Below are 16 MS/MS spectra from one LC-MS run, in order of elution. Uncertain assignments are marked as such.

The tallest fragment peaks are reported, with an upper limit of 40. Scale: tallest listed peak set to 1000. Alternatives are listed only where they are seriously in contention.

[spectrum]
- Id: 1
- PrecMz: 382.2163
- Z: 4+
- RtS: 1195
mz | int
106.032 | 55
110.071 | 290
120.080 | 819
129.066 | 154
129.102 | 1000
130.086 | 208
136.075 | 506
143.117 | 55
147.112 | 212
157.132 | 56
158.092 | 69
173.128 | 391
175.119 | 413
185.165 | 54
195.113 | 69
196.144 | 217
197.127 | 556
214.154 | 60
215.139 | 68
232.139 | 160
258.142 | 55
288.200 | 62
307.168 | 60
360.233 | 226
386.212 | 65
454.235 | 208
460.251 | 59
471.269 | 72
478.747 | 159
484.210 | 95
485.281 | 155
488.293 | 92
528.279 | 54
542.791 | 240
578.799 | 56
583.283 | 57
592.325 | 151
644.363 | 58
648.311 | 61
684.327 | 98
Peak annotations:
* 147.112 = y(1)
* 360.233 = y(3)
* 488.293 = y(4)
* 485.281 = y(8)²⁺
* 542.791 = y(9)²⁺
* 592.325 = y(10)²⁺
* 129.102 = y(1)-H2O
* 130.086 = y(1)-NH3
* 471.269 = y(4)-NH3
* 454.235 = b(8)-H2O²⁺
* 214.154 = a(2)
* 484.210 = int(DRPD)
Peptide: QITVDRPDLQGRK, 99%
Explained intensity: 36% | Bonds covered: 6 of 12 | Neutral mass: 1524.836 Da | Residues the ladder does not order: Q1-T3, R6-L9, G11-R12

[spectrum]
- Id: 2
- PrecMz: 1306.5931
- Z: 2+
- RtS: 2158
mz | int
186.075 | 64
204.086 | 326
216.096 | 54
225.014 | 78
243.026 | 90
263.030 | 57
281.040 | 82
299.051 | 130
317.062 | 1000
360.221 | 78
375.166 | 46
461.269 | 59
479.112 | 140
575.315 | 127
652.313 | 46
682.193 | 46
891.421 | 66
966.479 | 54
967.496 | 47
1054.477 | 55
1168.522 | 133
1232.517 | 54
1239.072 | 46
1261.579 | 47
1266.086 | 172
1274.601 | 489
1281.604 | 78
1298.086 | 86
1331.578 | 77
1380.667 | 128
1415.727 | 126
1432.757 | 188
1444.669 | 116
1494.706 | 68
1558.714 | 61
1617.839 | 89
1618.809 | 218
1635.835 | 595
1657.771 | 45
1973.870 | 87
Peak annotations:
* 360.221 = y(3)
* 461.269 = y(4)
* 575.315 = y(5)
* 891.421 = y(8)
* 1054.477 = y(9)
* 1168.522 = y(10)
* 1281.604 = y(11)
* 1380.667 = y(12)
* 375.166 = b(3)
* 1232.517 = b(10)
* 1331.578 = b(11)
* 1444.669 = b(12)
* 1558.714 = b(13)
* 1494.706 = b(13)-CH4SO
* 1657.771 = b(14)-CH4SO
* 1973.870 = b(17)-CH4SO
* 1274.601 = prec-CH4SO²⁺
* 1298.086 = prec-NH3²⁺
Peptide: M[Oxidation]NLEENDRDVVINYSNDNTNVK, 90%
Explained intensity: 33% | Bonds covered: 9 of 21 | Neutral mass: 2611.172 Da | Residues the ladder does not order: M1-L3, E4-V10, S15-D17, N20-K22

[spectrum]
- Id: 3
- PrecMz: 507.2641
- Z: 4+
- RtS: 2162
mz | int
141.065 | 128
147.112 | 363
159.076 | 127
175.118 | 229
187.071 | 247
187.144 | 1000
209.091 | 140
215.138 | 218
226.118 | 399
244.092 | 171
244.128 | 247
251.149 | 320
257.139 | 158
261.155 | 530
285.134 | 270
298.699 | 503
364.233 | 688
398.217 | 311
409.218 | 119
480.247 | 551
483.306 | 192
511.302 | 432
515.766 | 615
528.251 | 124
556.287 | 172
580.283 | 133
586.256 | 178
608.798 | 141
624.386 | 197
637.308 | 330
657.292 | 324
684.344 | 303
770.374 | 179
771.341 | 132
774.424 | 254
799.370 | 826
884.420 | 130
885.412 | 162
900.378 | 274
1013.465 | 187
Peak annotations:
* 147.112 = y(1)
* 261.155 = y(2)
* 480.247 = y(9)²⁺
* 515.766 = y(10)²⁺
* 580.283 = y(11)²⁺
* 608.798 = y(12)²⁺
* 637.308 = y(13)²⁺
* 364.233 = b(3)
* 511.302 = b(4)
* 624.386 = b(5)
* 244.128 = y(2)-NH3
* 483.306 = a(4)
* 244.092 = int(EGG)
* 398.217 = int(LHF)
Peptide: LLHFLEGGEAGARGDEINK, 99%
Explained intensity: 41% | Bonds covered: 10 of 18 | Neutral mass: 2025.027 Da | Residues the ladder does not order: L1-H3, G11-I17

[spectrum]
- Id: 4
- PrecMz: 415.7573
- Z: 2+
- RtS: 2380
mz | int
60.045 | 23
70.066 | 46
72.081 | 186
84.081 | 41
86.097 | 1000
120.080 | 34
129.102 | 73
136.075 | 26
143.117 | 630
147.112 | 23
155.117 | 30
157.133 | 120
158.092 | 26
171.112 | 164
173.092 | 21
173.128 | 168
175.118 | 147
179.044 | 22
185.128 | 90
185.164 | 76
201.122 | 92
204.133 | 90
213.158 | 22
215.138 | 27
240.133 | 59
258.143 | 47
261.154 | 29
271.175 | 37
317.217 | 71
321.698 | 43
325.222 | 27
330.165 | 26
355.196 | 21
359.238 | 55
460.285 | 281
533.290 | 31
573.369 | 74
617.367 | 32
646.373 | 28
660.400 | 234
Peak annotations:
* 175.118 = y(1)
* 359.238 = y(3)
* 460.285 = y(4)
* 573.369 = y(5)
* 660.400 = y(6)
* 171.112 = b(2)
* 258.143 = b(3)
* 158.092 = y(1)-NH3
* 271.175 = y(2)-NH3
* 321.698 = y(6)-H2O²⁺
* 240.133 = b(3)-H2O
* 143.117 = a(2)
* 157.133 = int(AL-CO)
* 173.092 = int(TA)
* 173.128 = int(LS-CO)
* 185.128 = int(AL)
* 201.122 = int(LS)
* 215.138 = int(IT)
* 60.045 = immonium S
* 86.097 = immonium L/I
Peptide: GLSITALR, 99%
Explained intensity: 78% | Bonds covered: 5 of 7 | Neutral mass: 829.500 Da | Residues the ladder does not order: G1-L2, A6-L7

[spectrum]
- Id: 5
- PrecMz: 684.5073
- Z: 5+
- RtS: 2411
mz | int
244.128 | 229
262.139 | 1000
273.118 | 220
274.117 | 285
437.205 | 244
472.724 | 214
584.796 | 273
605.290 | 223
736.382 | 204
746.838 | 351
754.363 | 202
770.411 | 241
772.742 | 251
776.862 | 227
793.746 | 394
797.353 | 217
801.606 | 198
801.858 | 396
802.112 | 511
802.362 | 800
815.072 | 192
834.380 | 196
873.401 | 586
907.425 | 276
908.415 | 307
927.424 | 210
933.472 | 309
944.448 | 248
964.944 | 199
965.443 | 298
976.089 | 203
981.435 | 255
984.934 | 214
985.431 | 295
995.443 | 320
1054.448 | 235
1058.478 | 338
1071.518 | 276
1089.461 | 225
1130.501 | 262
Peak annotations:
* 262.139 = y(2)
* 802.362 = y(7)
* 873.401 = y(8)
* 437.205 = y(8)²⁺
* 944.448 = y(9)
* 472.724 = y(9)²⁺
* 907.425 = y(17)²⁺
* 605.290 = y(17)³⁺
* 964.944 = y(18)²⁺
* 273.118 = b(3)
* 244.128 = y(2)-H2O
* 927.424 = y(9)-NH3
* 965.443 = y(18)²⁺+i
Peptide: SQGYTNNHSSLDWDWNRVEGGAAAGDRPDDK, 60% or other, 40%
Neutral mass: 3417.500 Da

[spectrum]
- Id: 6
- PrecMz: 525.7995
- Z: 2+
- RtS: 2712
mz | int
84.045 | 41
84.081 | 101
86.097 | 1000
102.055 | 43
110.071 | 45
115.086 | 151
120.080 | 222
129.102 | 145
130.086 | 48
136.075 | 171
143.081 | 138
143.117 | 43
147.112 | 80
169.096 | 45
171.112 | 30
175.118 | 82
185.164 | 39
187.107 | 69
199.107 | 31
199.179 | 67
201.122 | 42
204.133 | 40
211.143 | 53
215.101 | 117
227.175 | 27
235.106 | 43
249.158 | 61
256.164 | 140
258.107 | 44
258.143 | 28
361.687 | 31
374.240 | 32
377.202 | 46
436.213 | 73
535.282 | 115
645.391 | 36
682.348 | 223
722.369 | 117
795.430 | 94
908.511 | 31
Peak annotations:
* 175.118 = y(1)
* 436.213 = y(4)
* 535.282 = y(5)
* 682.348 = y(6)
* 795.430 = y(7)
* 908.511 = y(8)
* 143.081 = b(2)
* 256.164 = b(3)
* 115.086 = a(2)
* 169.096 = int(VS-H2O)
* 187.107 = int(VS)
* 199.179 = int(LL-CO)
* 227.175 = int(LL)
* 374.240 = int(LLF)
* 86.097 = immonium L/I
* 120.080 = immonium F
Peptide: AALLFVSSSR, 99%
Explained intensity: 63% | Bonds covered: 6 of 9 | Neutral mass: 1049.584 Da | Residues the ladder does not order: none

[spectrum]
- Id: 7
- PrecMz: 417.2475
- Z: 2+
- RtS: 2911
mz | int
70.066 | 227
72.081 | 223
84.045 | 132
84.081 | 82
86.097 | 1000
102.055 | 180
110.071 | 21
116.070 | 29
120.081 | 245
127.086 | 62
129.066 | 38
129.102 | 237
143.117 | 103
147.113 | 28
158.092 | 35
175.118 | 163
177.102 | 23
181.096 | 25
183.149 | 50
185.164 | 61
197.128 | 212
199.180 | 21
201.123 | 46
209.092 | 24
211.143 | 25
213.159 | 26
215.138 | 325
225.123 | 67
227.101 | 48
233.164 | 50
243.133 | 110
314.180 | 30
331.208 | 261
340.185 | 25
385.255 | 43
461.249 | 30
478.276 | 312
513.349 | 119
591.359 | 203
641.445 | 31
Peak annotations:
* 175.118 = y(1)
* 331.208 = y(3)
* 478.276 = y(4)
* 591.359 = y(5)
* 243.133 = b(2)
* 158.092 = y(1)-NH3
* 314.180 = y(3)-NH3
* 461.249 = y(4)-NH3
* 225.123 = b(2)-H2O
* 102.055 = a(1)
* 215.138 = a(2)
* 72.081 = immonium V
* 84.045 = immonium E-H2O
* 86.097 = immonium L/I
* 120.081 = immonium F
Peptide: ELLFGVR, 98%
Explained intensity: 67% | Bonds covered: 4 of 6 | Neutral mass: 832.480 Da | Residues the ladder does not order: E1-L2, G5-V6

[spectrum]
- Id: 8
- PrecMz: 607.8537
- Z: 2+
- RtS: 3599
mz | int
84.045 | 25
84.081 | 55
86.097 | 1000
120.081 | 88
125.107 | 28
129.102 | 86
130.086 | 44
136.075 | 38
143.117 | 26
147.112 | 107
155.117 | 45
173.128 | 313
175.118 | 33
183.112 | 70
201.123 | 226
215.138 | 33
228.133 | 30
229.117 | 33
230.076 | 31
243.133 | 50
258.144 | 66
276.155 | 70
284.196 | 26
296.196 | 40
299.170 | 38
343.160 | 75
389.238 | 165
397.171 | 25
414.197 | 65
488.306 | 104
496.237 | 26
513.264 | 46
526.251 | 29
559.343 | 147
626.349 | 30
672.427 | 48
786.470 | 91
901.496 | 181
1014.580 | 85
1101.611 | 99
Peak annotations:
* 147.112 = y(1)
* 276.155 = y(2)
* 389.238 = y(3)
* 488.306 = y(4)
* 559.343 = y(5)
* 672.427 = y(6)
* 786.470 = y(7)
* 901.496 = y(8)
* 1014.580 = y(9)
* 1101.611 = y(10)
* 201.123 = b(2)
* 129.102 = y(1)-H2O
* 130.086 = y(1)-NH3
* 258.144 = y(2)-H2O
* 183.112 = b(2)-H2O
* 296.196 = b(3)-H2O
* 526.251 = b(5)-NH3
* 173.128 = a(2)
* 215.138 = int(LE-CO)
* 228.133 = int(NL)
* 229.117 = int(LD)
* 230.076 = int(DN)
* 243.133 = int(LE)
* 284.196 = int(LAV)
* 299.170 = int(NLA)
* 343.160 = int(LDN)
* 414.197 = int(DNLA)
* 84.045 = immonium E-H2O
* 84.081 = immonium K-NH3
* 86.097 = immonium L/I
Peptide: LSLDNLAVLEK, 99%
Explained intensity: 90% | Bonds covered: 10 of 10 | Neutral mass: 1213.693 Da | Residues the ladder does not order: none

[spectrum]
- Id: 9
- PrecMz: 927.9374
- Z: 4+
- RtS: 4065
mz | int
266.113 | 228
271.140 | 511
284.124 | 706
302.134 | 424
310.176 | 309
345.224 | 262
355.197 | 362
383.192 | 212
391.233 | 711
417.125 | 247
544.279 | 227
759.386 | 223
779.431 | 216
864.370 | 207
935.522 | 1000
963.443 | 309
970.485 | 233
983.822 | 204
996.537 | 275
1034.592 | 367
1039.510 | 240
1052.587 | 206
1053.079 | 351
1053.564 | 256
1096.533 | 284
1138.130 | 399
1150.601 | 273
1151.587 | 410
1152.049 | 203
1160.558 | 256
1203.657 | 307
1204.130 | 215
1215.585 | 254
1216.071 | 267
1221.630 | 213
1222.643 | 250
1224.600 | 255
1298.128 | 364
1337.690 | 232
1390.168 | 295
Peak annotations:
* 310.176 = y(2)
* 544.279 = y(4)
* 759.386 = y(12)²⁺
* 970.485 = y(15)²⁺
* 1390.168 = y(22)²⁺
* 983.822 = y(24)³⁺
* 302.134 = b(3)
* 1215.585 = y(19)-NH3²⁺
* 284.124 = b(3)-H2O
* 383.192 = b(4)-H2O
* 417.125 = int(DDEG)
Peptide: ETAVDDEGLANFQQNHFQFPLYRDESLSFYK, 60% or other, 40%
Neutral mass: 3707.720 Da

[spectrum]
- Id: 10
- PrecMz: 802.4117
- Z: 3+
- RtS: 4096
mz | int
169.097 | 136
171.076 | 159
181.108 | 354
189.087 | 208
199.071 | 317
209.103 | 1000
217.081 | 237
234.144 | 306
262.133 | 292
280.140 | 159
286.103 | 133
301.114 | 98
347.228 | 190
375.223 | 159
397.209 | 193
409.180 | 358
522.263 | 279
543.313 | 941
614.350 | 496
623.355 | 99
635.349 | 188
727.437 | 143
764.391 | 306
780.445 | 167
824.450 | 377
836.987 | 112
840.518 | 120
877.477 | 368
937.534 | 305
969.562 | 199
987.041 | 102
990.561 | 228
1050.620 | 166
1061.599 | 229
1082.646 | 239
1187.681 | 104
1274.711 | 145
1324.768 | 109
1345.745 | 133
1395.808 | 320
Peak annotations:
* 234.144 = y(2)
* 347.228 = y(3)
* 824.450 = y(8)
* 937.534 = y(9)
* 1050.620 = y(10)
* 1187.681 = y(11)
* 1274.711 = y(12)
* 1345.745 = y(13)
* 780.445 = y(15)²⁺
* 836.987 = y(16)²⁺
* 987.041 = y(19)²⁺
* 217.081 = b(2)
* 199.071 = b(2)-H2O
* 286.103 = b(3)-H2O
* 189.087 = a(2)
* 301.114 = int(EGN)
Peptide: ESSEGNELTLASHLIGGSYLLSK, 99%
Explained intensity: 30% | Bonds covered: 12 of 22 | Neutral mass: 2404.213 Da | Residues the ladder does not order: E1-S2, S3-E4, G5-E7, T9-L10, G16-L20, S22-K23

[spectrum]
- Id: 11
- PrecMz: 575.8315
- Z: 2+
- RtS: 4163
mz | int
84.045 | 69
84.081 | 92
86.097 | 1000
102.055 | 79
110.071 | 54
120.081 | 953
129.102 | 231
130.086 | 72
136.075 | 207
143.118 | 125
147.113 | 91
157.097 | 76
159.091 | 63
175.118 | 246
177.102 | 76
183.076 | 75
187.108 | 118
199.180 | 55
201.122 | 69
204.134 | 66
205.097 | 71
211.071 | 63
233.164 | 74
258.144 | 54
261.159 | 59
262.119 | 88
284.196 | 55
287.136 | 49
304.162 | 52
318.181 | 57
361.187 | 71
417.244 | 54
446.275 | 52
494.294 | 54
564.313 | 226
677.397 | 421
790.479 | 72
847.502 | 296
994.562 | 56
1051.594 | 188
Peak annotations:
* 175.118 = y(1)
* 417.244 = y(3)
* 564.313 = y(4)
* 677.397 = y(5)
* 790.479 = y(6)
* 994.562 = y(8)
* 1051.594 = y(9)
* 157.097 = b(2)
* 304.162 = b(3)
* 361.187 = b(4)
* 847.502 = b(8)
* 287.136 = y(2)-NH3
* 129.102 = a(2)
* 177.102 = int(GF-CO)
* 205.097 = int(GF)
* 233.164 = int(IF-CO)
* 261.159 = int(IF)
* 262.119 = int(GFG)
* 284.196 = int(GII)
* 318.181 = int(FGI)
* 84.045 = immonium E-H2O
* 86.097 = immonium L/I
* 102.055 = immonium E
* 120.081 = immonium F
Peptide: VGFGIIFIER, 90%
Explained intensity: 78% | Bonds covered: 9 of 9 | Neutral mass: 1149.648 Da | Residues the ladder does not order: none

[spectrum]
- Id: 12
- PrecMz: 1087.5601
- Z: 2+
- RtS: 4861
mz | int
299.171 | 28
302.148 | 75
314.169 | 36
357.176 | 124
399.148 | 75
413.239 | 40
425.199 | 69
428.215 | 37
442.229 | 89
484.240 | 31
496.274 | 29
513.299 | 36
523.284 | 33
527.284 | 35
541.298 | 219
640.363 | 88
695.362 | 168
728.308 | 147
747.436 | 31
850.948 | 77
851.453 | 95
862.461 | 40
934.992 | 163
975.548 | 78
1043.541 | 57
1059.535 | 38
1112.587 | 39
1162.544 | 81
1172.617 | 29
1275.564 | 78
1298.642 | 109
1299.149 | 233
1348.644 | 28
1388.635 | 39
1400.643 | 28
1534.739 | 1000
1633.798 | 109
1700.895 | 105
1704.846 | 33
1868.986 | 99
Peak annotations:
* 1162.544 = y(10)
* 1534.739 = y(13)
* 1633.798 = y(14)
* 1704.846 = y(15)
* 357.176 = b(3)
* 541.298 = b(5)
* 640.363 = b(6)
* 523.284 = b(5)-H2O
* 513.299 = a(5)
* 314.169 = int(ELA)
* 413.239 = int(ELAV)
* 442.229 = int(QELA)
Peptide: VQELAVPFQGDELEDMLLK, 90%
Explained intensity: 48% | Bonds covered: 5 of 18 | Neutral mass: 2173.106 Da | Residues the ladder does not order: V1-E3, P7-Q9, G10-K19

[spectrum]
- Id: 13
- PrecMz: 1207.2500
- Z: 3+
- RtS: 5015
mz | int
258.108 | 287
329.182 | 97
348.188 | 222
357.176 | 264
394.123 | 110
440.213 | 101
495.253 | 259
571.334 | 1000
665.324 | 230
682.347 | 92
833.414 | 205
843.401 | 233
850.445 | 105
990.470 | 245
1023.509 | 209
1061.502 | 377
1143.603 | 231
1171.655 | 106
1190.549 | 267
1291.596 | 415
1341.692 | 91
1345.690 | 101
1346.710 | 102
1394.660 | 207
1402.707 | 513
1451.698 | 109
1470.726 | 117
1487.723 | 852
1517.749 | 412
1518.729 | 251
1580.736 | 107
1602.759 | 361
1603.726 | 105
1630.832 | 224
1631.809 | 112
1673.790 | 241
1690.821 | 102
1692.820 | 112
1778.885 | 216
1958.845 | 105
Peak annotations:
* 348.188 = y(4)
* 495.253 = y(5)
* 843.401 = y(8)
* 990.470 = y(9)
* 1061.502 = y(10)
* 1190.549 = y(11)
* 1291.596 = y(12)
* 1487.723 = y(14)
* 1602.759 = y(15)
* 1673.790 = y(16)
* 682.347 = b(6)
* 850.445 = b(8)
* 440.213 = b(4)-NH3
* 665.324 = b(6)-NH3
* 833.414 = b(8)-NH3
* 329.182 = int(KEA)
Peptide: QKEAPQPAPIVESEEVDVADPVTEAFNSFFGSGK, 90%
Explained intensity: 45% | Bonds covered: 12 of 33 | Neutral mass: 3618.728 Da | Residues the ladder does not order: Q1-Q6, P7-A8, P9-V18, P21-V22, N27-F29, G31-K34

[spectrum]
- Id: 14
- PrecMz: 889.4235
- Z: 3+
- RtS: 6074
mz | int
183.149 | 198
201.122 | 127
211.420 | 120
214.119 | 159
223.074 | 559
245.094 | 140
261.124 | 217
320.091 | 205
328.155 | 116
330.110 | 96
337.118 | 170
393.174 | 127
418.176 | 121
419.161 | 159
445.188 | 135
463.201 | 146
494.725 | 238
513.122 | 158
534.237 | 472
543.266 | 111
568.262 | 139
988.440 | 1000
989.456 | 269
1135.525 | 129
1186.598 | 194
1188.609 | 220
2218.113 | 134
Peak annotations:
* 223.074 = y(2)
* 337.118 = y(3)
* 245.094 = b(2)
* 463.201 = b(4)
* 534.237 = b(5)
* 988.440 = b(9)
* 320.091 = y(3)-NH3
* 418.176 = y(4)-H2O
* 419.161 = y(4)-NH3
* 445.188 = b(4)-H2O
* 214.119 = int(VN)
Peptide: M[Oxidation]PAFAPEEVFVNVEDIQNAIVNGM[Oxidation], 90%
Explained intensity: 56% | Bonds covered: 6 of 23 | Neutral mass: 2665.249 Da | Residues the ladder does not order: M1-P2, A3-F4, P6-V9, F10-V21, G23-M24

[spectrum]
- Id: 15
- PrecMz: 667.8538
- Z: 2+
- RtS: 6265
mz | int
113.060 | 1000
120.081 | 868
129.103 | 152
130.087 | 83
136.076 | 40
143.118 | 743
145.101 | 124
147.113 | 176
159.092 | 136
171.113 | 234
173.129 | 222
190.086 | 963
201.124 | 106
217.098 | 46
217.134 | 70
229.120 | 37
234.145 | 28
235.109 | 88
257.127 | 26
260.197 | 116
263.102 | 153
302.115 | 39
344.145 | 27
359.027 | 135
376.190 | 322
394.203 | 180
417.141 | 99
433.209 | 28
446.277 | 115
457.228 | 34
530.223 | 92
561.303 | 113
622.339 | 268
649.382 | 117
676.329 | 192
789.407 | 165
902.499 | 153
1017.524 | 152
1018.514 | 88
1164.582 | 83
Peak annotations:
* 147.113 = y(1)
* 260.197 = y(2)
* 446.277 = y(3)
* 561.303 = y(4)
* 676.329 = y(5)
* 789.407 = y(6)
* 902.499 = y(7)
* 1017.524 = y(8)
* 171.113 = b(2)
* 433.209 = b(4)
* 129.103 = y(1)-H2O
* 130.087 = y(1)-NH3
* 143.118 = a(2)
* 201.124 = int(DL-CO)
* 229.120 = int(DL)
* 235.109 = int(FD-CO)
* 263.102 = int(FD)
* 302.115 = int(DW)
* 344.145 = int(IDD)
* 376.190 = int(IFD)
* 417.141 = int(DDW)
* 457.228 = int(DLID)
* 530.223 = int(IDDW)
* 120.081 = immonium F
* 159.092 = immonium W
Peptide: GIFDLIDDWLK, 99%
Explained intensity: 57% | Bonds covered: 9 of 10 | Neutral mass: 1333.693 Da | Residues the ladder does not order: G1-I2

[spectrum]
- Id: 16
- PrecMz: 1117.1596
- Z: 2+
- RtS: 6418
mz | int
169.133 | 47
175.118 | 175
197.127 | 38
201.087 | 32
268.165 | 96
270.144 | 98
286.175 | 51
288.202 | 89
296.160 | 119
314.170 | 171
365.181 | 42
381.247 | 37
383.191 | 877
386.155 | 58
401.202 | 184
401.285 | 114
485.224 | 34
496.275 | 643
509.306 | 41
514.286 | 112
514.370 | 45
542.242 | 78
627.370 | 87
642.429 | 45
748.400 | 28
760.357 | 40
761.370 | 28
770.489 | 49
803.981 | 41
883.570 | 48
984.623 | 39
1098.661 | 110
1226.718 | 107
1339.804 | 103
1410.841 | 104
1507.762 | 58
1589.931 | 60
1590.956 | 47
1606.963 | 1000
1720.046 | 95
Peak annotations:
* 175.118 = y(1)
* 288.202 = y(2)
* 401.285 = y(3)
* 514.370 = y(4)
* 642.429 = y(5)
* 770.489 = y(6)
* 883.570 = y(7)
* 984.623 = y(8)
* 1098.661 = y(9)
* 1226.718 = y(10)
* 1339.804 = y(11)
* 1410.841 = y(12)
* 1606.963 = y(14)
* 803.981 = y(14)²⁺
* 1720.046 = y(15)
* 201.087 = b(2)
* 314.170 = b(3)
* 401.202 = b(4)
* 514.286 = b(5)
* 627.370 = b(6)
* 1589.931 = y(14)-NH3
* 296.160 = b(3)-H2O
* 383.191 = b(4)-H2O
* 496.275 = b(5)-H2O
* 286.175 = a(3)
* 169.133 = int(PV-CO)
* 197.127 = int(PV)
* 268.165 = int(PVA)
* 381.247 = int(LPVA)
* 509.306 = int(PVALQ)
Peptide: [Acetyl]-ASISLLPVALQNTLQQIIIR, 90%
Explained intensity: 90% | Bonds covered: 17 of 19 | Neutral mass: 2232.305 Da | Residues the ladder does not order: A1-S2, P7-V8

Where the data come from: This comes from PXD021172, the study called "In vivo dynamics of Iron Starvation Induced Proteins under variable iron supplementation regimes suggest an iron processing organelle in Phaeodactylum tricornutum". The sample material stems from Phaeodactylum tricornutum. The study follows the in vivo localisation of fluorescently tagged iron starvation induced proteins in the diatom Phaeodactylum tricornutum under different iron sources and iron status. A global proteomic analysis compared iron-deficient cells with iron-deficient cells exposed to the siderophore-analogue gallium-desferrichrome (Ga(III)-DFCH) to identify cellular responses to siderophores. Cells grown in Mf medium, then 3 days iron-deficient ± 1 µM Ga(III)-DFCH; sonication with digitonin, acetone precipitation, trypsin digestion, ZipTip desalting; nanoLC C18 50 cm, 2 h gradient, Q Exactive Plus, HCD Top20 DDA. Conditions of this sample: material: cells. The proteins were cleaved with trypsin. Acquired on Q Exactive Plus.